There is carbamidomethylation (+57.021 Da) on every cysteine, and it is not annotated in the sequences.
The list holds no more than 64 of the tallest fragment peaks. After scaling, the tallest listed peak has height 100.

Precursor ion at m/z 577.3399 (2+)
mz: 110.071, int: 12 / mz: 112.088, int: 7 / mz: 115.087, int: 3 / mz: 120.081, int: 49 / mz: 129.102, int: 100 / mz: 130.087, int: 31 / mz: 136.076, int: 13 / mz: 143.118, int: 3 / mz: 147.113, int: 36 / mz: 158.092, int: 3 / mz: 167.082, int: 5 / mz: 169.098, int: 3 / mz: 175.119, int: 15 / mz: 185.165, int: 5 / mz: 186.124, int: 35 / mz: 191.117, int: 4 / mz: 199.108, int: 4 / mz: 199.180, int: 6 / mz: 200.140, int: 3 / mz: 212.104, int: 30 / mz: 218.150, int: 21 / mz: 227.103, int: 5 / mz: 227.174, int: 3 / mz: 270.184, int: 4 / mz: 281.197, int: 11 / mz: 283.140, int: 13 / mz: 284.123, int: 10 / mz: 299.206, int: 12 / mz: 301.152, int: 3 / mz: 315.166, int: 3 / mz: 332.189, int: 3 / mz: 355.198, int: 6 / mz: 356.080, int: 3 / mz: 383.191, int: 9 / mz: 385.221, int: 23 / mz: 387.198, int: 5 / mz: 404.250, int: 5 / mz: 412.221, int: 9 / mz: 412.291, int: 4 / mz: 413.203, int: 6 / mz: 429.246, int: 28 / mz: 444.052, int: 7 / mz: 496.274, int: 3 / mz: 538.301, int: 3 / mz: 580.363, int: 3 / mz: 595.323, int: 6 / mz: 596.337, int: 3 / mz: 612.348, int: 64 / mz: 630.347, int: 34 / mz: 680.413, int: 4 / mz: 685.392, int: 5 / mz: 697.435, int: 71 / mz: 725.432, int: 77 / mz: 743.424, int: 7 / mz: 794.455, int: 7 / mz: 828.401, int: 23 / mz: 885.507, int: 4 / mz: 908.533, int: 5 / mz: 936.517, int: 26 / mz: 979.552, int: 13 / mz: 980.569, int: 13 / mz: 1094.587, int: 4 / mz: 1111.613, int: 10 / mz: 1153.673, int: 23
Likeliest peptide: RLDVAGLPNAK [99%]
Elemental formula: C50H88N16O15; Theoretical neutral mass: 1152.6615 Da; Error: +3.2 ppm; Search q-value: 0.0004; Source protein: Nicotinate phosphoribosyltransferase (pncB, A0A0B7H075); Residues: 272-282; Order taken from the database: R1-D3, V4-G6
Annotation: y1 +K = 147.11; y2 +A = 218.15; y3 +N = 332.19; y4 +P = 429.25; b3 +RLD = 385.22; b6 +VAG = 612.35; b7 +L = 725.43; b9 +PN = 936.52; y1-H2O = 129.10; y1-NH3 = 130.09; y2-H2O = 200.14; y3-NH3 = 315.17; y4-NH3 = 412.22; y10-H2O = 979.55; b5-NH3 = 538.30; b6-NH3 = 595.32; a7 = 697.44; a9 = 908.53; precursor = 1153.67; PNA internal = 283.14; immonium R-NH3 = 112.09

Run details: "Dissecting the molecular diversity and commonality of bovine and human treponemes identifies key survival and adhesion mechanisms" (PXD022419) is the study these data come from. Sample details: material: cell pellet. The sample was digested using trypsin. Data were collected on Q Exactive.